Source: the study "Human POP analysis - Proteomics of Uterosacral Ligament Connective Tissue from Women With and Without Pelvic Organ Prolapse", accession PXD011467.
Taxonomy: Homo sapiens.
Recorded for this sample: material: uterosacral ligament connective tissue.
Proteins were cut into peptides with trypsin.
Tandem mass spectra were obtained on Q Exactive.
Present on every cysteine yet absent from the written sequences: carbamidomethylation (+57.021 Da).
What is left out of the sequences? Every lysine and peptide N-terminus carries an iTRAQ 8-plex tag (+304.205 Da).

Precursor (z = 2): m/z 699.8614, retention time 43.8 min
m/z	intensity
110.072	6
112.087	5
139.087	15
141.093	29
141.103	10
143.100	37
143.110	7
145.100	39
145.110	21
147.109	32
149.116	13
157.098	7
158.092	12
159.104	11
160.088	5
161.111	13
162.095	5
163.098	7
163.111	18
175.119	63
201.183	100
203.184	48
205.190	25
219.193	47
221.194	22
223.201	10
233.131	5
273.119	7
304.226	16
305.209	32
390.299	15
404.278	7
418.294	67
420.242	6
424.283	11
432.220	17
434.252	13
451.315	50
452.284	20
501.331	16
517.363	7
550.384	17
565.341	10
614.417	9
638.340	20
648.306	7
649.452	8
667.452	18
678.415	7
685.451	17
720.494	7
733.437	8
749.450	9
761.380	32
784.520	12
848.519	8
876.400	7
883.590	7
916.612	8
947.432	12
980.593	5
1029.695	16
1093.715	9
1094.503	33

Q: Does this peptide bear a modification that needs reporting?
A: Yes (deamidation on N9).

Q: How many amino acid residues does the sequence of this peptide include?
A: Length: 10 residues.

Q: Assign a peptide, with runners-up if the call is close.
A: FADLSEAAN[Deamidated]R (prob. 0.99)

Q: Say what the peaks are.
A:
175.119: y1
432.220: y4
648.306: y6
761.380: y7
876.400: y8
947.432: y9
452.284: b1
638.340: b3
158.092: y1-NH3
273.119: y2-NH3
424.283: a1
112.087: imm R-NH3

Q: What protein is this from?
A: Vimentin (VIM, P08670), residues 295 to 304.

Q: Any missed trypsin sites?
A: None.

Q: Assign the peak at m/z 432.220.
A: Ion: y4. m/z: 432.220. Corresponds to the last 4 residues (AANR), charge 1+.